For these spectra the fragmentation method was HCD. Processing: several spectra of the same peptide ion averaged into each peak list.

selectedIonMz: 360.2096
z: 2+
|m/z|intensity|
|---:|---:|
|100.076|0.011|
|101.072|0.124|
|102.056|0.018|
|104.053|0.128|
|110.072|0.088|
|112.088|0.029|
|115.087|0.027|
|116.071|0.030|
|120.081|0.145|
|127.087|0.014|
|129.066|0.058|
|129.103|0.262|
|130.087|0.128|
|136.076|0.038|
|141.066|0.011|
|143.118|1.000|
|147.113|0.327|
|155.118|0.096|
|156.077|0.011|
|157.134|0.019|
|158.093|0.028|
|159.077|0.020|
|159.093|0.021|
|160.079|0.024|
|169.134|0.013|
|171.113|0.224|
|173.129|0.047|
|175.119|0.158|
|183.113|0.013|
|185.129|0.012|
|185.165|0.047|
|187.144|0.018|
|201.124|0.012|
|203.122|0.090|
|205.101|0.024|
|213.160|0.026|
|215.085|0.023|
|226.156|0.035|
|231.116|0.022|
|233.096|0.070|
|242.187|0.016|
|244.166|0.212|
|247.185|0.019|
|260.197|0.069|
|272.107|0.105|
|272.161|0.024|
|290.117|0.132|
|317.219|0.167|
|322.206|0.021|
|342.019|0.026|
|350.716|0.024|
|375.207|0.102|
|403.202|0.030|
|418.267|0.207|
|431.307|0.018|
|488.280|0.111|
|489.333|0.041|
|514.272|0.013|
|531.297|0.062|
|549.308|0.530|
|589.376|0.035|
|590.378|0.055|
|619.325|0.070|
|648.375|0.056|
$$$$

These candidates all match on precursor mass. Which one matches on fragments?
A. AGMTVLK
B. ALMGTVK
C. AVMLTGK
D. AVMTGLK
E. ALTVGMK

AVMTGLK, labeled D. A count of matched b and y ions gives 4 for A, 3 for B, 5 for C, 8 for D and 3 for E.

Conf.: 0.99
Assigned peaks:
a2: 143.118
y5: 549.308
y1: 147.113
y1-H2O: 129.103
b2: 171.113
y4: 418.267
y3: 317.219
int MTG: 290.117
y1-NH3: 130.087
imm. M: 104.053
int MTG-H2O: 272.107
a4: 375.207
int VM-CO: 203.122
int MT: 233.096
y2: 260.197
y5-H2O: 531.297
y6: 648.375
b4: 403.202
int MT-CO: 205.101
int TGL: 272.161
int MT-H2O: 215.085
int VM: 231.116
int TG: 159.077
y2-H2O: 242.187
y4-NH3^2+: 201.124
int TG-H2O: 141.066